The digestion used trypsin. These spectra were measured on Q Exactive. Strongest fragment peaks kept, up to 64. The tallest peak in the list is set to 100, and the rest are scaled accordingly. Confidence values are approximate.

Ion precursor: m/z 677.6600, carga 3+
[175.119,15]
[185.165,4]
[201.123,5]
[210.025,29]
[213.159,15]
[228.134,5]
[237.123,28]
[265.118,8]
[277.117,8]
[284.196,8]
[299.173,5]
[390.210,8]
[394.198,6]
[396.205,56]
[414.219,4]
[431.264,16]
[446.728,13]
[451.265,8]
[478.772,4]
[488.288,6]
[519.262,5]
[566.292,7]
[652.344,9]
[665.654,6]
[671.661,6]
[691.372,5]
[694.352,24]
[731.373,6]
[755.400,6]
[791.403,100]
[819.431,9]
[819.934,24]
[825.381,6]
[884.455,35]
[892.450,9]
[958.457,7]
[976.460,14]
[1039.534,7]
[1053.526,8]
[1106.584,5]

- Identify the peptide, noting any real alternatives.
  EFLKEEEAYTPQDYLR
Confidence: 99%

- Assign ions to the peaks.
  y1 at 175.119 | internal YT-CO at 237.123 | internal YT at 265.118 | b2 at 277.117 | y6^2 at 396.205 | y7^2 at 446.728 | y3 at 451.265 | y4 at 566.292 | p-H2O^3 at 671.661 | y5 at 694.352 | y6 at 791.403 | y7 at 892.450 | b8-H2O at 958.457 | b8 at 976.460